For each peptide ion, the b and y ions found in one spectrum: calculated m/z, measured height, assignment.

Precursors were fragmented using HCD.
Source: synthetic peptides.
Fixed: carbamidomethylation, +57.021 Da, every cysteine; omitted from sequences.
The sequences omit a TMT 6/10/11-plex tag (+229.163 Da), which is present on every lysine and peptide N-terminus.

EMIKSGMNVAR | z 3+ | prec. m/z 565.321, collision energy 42
	175.119,100 <y1>
	246.156,8 <y2>
	345.224,7 <y3>
	359.213,41 <b1>
	459.267,4 <y4>
	480.801,15 <b4(2+)>
	490.253,28 <b2>
	524.317,9 <b5(2+)>
	546.313,8 <y8(2+)>
	552.828,40 <b6(2+)>
	590.308,4 <y5>
	602.855,6 <y9(2+)>
	603.337,17 <b3>
	618.348,31 <b7(2+)>
	647.329,10 <y6>
	668.376,13 <y10(2+)>
	675.370,62 <b8(2+)>
	724.904,6 <b9(2+)>
	734.361,16 <y7>
	1091.619,3 <y8>

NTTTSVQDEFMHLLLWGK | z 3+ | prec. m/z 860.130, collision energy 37
	344.213,7 <b1>
	376.276,68 <y1>
	433.297,79 <y2>
	445.261,10 <b2>
	546.308,10 <b3>
	548.347,6 <y7(2+)>
	619.377,100 <y3>
	647.356,15 <b4>
	732.461,57 <y4>
	734.388,23 <b5>
	810.880,43 <b12(2+)>
	833.457,50 <b6>
	845.545,75 <y5>
	867.422,24 <b13(2+)>
	923.964,21 <b14(2+)>
	958.629,38 <y6>
	961.515,19 <b7>
	980.506,6 <b15(2+)>
	1076.542,29 <b8>
	1095.688,14 <y7>
	1205.585,36 <b9>
	1352.653,32 <b10>
	1483.694,44 <b11>

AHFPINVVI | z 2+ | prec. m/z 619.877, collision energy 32
	231.170,4 <y2>
	341.697,6 <b4(2+)>
	398.239,14 <b5(2+)>
	438.266,7 <b2>
	455.261,100 <b6(2+)>
	504.795,65 <b7(2+)>
	554.329,3 <b8(2+)>
	585.335,17 <b3>
	795.471,3 <b5>
	909.514,3 <b6>
	1008.583,2 <b7>

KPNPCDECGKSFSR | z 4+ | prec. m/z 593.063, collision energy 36
	175.119,27 <y1>
	262.151,3 <y2>
	294.218,85 <b1(2+)>
	342.744,3 <b2(2+)>
	399.766,63 <b3(2+)>
	409.219,2 <y3>
	455.769,5 <y6(2+)>
	496.251,5 <y4>
	524.576,17 <y11(3+)>
	528.307,12 <b5(2+)>
	535.784,29 <y7(2+)>
	585.821,75 <b6(2+)>
	587.428,32 <b1>
	594.942,7 <y13(3+)>
	600.306,80 <y8(2+)>
	625.334,14 <b10(3+)>
	650.342,20 <b7(2+)>
	654.344,15 <b11(3+)>
	657.819,15 <y9(2+)>
	703.367,12 <b12(3+)>
	730.357,3 <b8(2+)>
	732.378,34 <b13(3+)>
	737.834,8 <y10(2+)>
	758.868,2 <b9(2+)>
	786.361,100 <y11(2+)>
	798.524,10 <b3>
	843.382,14 <y12(2+)>
	891.909,88 <y13(2+)>
	1571.714,3 <y11>

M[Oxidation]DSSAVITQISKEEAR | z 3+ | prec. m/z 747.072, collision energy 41
	175.119,100 <y1>
	246.156,58 <y2>
	375.199,20 <y3>
	474.769,18 <y6(2+)>
	504.241,10 <y4>
	595.341,36 <y8(2+)>
	645.864,43 <y9(2+)>
	702.406,15 <y10(2+)>
	737.334,60 <b5>
	787.459,36 <y12(2+)>
	836.402,40 <b6>
	861.499,16 <y5>
	874.491,35 <y14(2+)>
	932.005,13 <y15(2+)>
	948.531,55 <y6>
	1061.615,13 <y7>
	1189.674,15 <y8>
	1290.721,69 <y9>
	1403.806,18 <y10>

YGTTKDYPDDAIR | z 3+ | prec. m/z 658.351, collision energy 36
	175.119,51 <y1>
	288.203,4 <y2>
	359.240,68 <y3>
	393.234,11 <b1>
	450.255,4 <b2>
	474.267,49 <y4>
	505.308,7 <b5(2+)>
	551.303,4 <b3>
	562.821,100 <b6(2+)>
	589.294,3 <y5>
	644.353,32 <b7(2+)>
	661.351,3 <y9(2+)>
	686.347,15 <y6>
	711.875,4 <y10(2+)>
	750.393,41 <b9(2+)>
	762.399,3 <y11(2+)>
	790.910,21 <y12(2+)>
	807.906,90 <b10(2+)>
	843.425,37 <b11(2+)>
	849.410,55 <y7>
	899.967,18 <b12(2+)>
	964.437,5 <y8>
	1124.635,3 <b6>

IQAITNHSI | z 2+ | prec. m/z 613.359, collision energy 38
	110.071,100 <imm H>
	132.102,2 <y1>
	219.134,6 <y2>
	343.254,17 <b1>
	356.193,13 <y3>
	470.236,2 <y4>
	471.313,22 <b2>
	504.295,15 <b7(2+)>
	542.350,51 <b3>
	547.811,14 <b8(2+)>
	571.283,2 <y5>
	655.434,41 <b4>
	756.482,37 <b5>
	870.525,69 <b6>

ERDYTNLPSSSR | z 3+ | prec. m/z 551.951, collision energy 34
	175.119,25 <y1>
	267.138,25 <y5(2+)>
	315.674,38 <b3(2+)>
	504.751,50 <b6(2+)>
	533.268,100 <y5>
	561.293,38 <b7(2+)>

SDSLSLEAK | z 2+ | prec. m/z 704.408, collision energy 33
	317.202,21 <b1>
	376.276,50 <y1>
	432.229,100 <b2>
	447.313,74 <y2>
	519.261,29 <b3>
	576.355,33 <y3>
	632.345,30 <b4>
	689.440,29 <y4>
	719.377,31 <b5>
	776.472,36 <y5>
	832.461,18 <b6>
	889.556,10 <y6>
	961.504,33 <b7>
	976.588,32 <y7>
	1032.541,12 <b8>
	1091.615,7 <y8>